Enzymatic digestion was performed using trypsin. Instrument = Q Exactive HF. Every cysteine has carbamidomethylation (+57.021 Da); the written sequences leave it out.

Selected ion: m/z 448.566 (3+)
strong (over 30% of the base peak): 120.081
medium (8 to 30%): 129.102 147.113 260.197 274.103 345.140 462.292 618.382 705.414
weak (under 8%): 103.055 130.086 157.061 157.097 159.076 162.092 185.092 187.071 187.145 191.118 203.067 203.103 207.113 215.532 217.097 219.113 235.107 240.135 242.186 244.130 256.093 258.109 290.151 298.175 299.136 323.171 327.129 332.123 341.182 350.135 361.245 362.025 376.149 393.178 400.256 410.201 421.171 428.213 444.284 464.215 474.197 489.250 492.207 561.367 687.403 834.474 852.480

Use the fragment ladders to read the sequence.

Precursor m/z 448.566, charge 3+, neutral mass 1342.676 Da.

y series (read from the C-terminus; start 19.018, water plus a proton):
y1 147.113: +128.095 = K
y2 260.197: +113.084 = L/I
y3 361.245: +101.048 = T
y4 462.292: +101.047 = T
y(n) 618.382: +156.090 = a gap that fits R, or G + V (order open)
y(n) 705.414: +87.032 = S
y(n) 852.480: +147.066 = F
From the end of the y ladder to the whole peptide (MH+): 491.20 = a gap that this step does not resolve

With a proton (1.007) as the starting point, the b ladder from the N-terminus reads:
b2 235.107: +234.100 = a gap that fits A + Y, or F + S, or H + P (order open)
b3 350.135: +115.028 = D
b4 421.171: +71.036 = A
b5 492.207: +71.036 = A

That gives {234.100}DAAFS{156.090}TTLK; these steps do not settle the rest. I and L are not distinguished.

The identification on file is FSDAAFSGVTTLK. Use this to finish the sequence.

FS accounts for the 234.100 gap (calc. 234.100).
GV accounts for the 156.090 gap (calc. 156.090).
The whole peptide comes to 1342.677 Da, against 1342.676 measured.

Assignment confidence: secure, 99%
Labelled peaks: 120.081 [imm(F)] | 618.382 [y6] | 462.292 [y4] | 705.414 [y7] | 274.103 [SDA internal] | 129.102 [y1-H2O] | 260.197 [y2] | 345.140 [SDAA internal] | 147.113 [y1] | 350.135 [b3] | 361.245 [y3] | 207.113 [a2] | 492.207 [b5] | 421.171 [b4] | 332.123 [b3-H2O] | 203.067 [SD internal] | 235.107 [b2] | 185.092 [TT-H2O internal] | 187.071 [DA internal] | 474.197 [b5-H2O] | 130.086 [y1-NH3] | 834.474 [y8-H2O] | 464.215 [a5] | 258.109 [DAA internal] | 393.178 [a4] | 159.076 [DA-CO internal] | 256.093 [SDA-H2O internal] | 444.284 [y4-H2O] | 217.097 [b2-H2O] | 219.113 [AF internal] | 191.118 [AF-CO internal] | 157.097 [GV internal] | 242.186 [y2-H2O] | 852.480 [y8] | 244.130 [SGV internal] | 203.103 [TT internal] | 290.151 [AAF internal] | 687.403 [y7-H2O]